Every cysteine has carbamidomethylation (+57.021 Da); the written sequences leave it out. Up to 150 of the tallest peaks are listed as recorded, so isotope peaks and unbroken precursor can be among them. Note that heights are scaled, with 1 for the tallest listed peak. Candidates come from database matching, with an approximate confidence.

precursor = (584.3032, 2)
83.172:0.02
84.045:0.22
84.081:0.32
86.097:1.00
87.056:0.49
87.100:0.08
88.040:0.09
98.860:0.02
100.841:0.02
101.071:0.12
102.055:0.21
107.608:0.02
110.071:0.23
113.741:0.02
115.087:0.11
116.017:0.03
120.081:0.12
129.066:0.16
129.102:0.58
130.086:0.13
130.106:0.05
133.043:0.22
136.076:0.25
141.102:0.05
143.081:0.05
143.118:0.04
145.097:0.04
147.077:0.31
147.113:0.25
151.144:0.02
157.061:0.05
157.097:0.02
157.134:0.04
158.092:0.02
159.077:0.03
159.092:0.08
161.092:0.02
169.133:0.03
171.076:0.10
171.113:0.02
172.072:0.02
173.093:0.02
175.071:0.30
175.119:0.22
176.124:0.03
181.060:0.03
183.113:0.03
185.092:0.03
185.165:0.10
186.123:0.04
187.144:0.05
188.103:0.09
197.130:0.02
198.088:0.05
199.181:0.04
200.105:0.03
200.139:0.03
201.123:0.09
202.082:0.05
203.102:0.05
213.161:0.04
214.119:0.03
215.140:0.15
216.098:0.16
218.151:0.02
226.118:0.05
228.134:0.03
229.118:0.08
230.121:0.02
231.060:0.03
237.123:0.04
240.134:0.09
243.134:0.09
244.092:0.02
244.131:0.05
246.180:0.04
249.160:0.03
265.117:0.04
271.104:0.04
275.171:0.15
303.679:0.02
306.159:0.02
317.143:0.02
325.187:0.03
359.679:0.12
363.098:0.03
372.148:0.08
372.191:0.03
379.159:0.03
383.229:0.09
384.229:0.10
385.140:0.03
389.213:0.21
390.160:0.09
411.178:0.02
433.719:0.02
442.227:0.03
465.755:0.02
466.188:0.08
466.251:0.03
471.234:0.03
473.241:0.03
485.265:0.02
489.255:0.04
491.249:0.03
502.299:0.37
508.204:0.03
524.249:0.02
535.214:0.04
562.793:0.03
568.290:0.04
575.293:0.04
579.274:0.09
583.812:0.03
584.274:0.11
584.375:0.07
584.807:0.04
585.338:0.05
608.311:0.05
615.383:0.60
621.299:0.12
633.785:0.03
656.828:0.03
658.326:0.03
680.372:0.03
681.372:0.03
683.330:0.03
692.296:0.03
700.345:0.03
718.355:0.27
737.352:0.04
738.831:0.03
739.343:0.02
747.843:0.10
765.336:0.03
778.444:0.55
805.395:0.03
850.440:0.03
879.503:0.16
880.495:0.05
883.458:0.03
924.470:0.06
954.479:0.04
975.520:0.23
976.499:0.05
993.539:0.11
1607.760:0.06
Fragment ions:
y1 +K: 147.113
y2 +A: 218.151
y3 +G: 275.171
y4 +N: 389.213
y5 +L: 502.299
y6 +I: 615.383
y7 +Y: 778.444
y8 +T: 879.503
y9 +N: 993.539
b2 +SS: 175.071
b4 +NT: 390.160
y1-H2O: 129.102
y1-NH3: 130.086
y2-H2O: 200.139
y2-NH3: 201.123
y4-NH3: 372.191
y5-NH3: 485.265
y9-H2O: 975.520
y9-NH3: 976.499
b2-H2O: 157.061
b3-H2O: 271.104
b4-H2O: 372.148
b5-H2O: 535.214
a2: 147.077
p-H2O 2+: 575.293
int GA-CO: 101.071
int GA: 129.066
int NG: 172.072
int NT-CO: 188.103
int NT-H2O: 198.088
int SN: 202.082
int NT: 216.098
int LN: 228.134
int TY-CO: 237.123
int TY: 265.117
int NTY: 379.159
immonium K-NH3: 84.081
immonium L/I: 86.097
immonium N: 87.056
immonium Y: 136.076
immonium L/I isotope: 87.100
y1-H2O isotope: 130.106
Possible sequences: {"SSNTYILNGAK": "near certain, 99%"}
Chemical formula: C50H82N14O18
Calculated mass: 1166.5932 Da
Error: -1.1 ppm
Explained intensity: 56%

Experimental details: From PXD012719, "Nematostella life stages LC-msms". The sample was taken from Nematostella vectensis. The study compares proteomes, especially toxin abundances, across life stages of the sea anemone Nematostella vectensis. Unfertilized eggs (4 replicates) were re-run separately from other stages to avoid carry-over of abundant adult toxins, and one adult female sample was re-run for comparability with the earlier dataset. The digest was prepared with trypsin. Instrument of acquisition: Q Exactive. Note that fragments of known charge are reported as if singly charged.